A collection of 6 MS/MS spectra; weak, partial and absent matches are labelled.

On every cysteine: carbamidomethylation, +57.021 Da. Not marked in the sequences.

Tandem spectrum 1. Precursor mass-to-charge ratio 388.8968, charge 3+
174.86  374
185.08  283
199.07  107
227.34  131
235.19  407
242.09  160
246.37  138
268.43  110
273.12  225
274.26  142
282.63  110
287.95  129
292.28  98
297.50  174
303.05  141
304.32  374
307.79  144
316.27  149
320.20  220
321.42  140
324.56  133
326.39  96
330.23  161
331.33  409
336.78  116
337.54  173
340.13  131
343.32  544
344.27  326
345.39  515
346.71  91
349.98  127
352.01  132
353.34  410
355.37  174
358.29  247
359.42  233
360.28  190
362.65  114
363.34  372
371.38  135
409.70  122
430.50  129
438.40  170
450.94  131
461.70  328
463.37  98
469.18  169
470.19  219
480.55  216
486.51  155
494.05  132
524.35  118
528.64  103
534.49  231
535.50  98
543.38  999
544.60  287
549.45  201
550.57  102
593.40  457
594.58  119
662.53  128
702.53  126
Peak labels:
b2: 304.32
y5: 543.38
Top candidate: M[Oxidation]RK[Acetyl]FIAALR as its M+1 isotope
Conf.: very strong, 98%
Competing matches: nothing close

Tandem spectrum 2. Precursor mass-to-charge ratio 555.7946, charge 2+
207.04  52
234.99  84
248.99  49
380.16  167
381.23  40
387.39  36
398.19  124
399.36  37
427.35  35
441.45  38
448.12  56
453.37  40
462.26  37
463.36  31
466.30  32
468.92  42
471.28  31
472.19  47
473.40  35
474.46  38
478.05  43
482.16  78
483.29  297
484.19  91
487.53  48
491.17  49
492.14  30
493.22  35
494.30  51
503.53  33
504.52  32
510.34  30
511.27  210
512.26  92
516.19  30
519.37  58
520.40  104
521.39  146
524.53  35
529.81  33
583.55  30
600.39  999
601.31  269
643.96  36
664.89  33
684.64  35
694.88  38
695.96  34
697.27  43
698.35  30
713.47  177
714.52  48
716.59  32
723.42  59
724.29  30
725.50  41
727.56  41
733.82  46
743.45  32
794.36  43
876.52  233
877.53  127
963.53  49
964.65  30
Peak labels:
b3-H2O: 380.16
b3-H2O M+1: 381.23
b3: 398.19
b3 M+1: 399.36
b4-H2O: 493.22
b4: 511.27
b4 M+1: 512.26
y4: 600.39
y4 M+1: 601.31
y5: 713.47
y5 M+1: 714.52
b6: 794.36
Top candidate: ST[Phospho]ELK[Acetyl]IK[Acetyl]K
Conf.: strong, 90%
Competing matches: S[Phospho]TELK[Acetyl]IK[Acetyl]K, very weak, 5%
Too few site-determining ions to place the modification firmly.

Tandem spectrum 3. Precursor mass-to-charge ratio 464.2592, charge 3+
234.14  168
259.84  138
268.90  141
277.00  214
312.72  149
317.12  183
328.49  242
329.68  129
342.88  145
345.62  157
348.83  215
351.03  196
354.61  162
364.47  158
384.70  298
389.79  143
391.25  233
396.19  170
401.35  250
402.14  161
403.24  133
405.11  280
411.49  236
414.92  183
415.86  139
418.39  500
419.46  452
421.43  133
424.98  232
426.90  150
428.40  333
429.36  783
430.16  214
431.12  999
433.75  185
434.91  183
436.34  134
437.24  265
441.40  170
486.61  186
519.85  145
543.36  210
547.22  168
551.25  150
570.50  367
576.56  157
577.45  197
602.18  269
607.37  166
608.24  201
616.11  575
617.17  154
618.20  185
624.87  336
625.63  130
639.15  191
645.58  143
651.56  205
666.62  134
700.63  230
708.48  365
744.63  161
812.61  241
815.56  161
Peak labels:
y2: 317.12
y6++: 411.49
b4: 570.50
b9++: 602.18
y5: 708.48
b6: 812.61
Top candidate: YLRHLEYVQK[Acetyl]
Conf.: strong, 90%
Competing matches: nothing close

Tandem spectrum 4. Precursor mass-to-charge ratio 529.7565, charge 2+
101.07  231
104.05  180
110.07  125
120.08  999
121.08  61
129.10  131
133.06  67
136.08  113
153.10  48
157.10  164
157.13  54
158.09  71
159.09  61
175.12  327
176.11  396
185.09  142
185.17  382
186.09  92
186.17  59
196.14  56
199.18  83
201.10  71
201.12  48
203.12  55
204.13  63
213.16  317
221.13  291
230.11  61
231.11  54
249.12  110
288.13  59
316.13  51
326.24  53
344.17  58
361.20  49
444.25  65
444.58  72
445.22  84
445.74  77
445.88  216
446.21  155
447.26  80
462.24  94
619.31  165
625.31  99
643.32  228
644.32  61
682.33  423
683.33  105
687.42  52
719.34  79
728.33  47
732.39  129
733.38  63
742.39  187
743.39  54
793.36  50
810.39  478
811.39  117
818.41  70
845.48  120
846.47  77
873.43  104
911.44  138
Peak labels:
a1: 120.08
y1-H2O: 157.10
y1: 175.12
a2: 221.13
b2: 249.12
y2: 288.13
b4-H3PO4: 446.21
y5: 643.32
y5 M+1: 644.32
b5-H2O: 682.33
b5-H2O M+1: 683.33
y6-NH3: 793.36
y6: 810.39
y6 M+1: 811.39
y7: 911.44
Top candidate: M[Oxidation]TS[Phospho]KRAIR
Conf.: strong, 90%
Competing matches: M[Oxidation]T[Phospho]SKRAIR, very weak, 5%
Too few site-determining ions to place the modification firmly.

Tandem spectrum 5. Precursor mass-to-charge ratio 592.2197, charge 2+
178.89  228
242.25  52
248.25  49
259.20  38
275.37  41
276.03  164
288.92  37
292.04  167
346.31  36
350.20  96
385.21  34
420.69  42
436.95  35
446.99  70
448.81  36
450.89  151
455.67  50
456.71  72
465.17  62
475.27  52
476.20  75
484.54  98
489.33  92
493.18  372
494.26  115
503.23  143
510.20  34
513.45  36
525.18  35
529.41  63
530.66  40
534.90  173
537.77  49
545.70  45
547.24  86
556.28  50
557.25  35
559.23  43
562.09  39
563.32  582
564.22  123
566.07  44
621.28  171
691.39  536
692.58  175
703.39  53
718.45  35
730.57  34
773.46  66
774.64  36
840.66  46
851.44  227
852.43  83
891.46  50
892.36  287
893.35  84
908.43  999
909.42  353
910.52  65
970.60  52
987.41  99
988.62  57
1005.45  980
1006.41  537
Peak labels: none made
Top candidate: unidentified

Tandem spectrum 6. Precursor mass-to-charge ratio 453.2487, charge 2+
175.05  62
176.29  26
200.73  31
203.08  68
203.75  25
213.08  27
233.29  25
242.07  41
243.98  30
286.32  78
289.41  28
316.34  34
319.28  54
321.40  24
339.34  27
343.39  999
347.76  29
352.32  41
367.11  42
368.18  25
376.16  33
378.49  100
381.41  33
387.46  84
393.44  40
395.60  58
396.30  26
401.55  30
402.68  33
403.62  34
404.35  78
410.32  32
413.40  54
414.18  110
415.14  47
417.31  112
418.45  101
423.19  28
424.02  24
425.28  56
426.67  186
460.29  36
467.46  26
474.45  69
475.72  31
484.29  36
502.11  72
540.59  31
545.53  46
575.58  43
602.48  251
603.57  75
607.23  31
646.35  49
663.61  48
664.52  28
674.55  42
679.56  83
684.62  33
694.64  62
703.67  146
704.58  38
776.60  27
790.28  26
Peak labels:
b2: 203.08
y5-H2O++: 343.39
b4: 474.45
y4: 602.48
y5: 703.67
y5 M+1: 704.58
Top candidate: AMTK[Acetyl]EKR
Conf.: weak, 60%
Competing matches: AMTKEK[Acetyl]R, very weak, 35%
Too few site-determining ions to place the modification firmly.

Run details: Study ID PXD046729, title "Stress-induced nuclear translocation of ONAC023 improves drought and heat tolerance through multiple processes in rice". Species sampled: Oryza sativa. The experiment used LTQ Orbitrap Velos as its mass spectrometer. Low-resolution MS/MS; allow 0.5 m/z on fragment masses.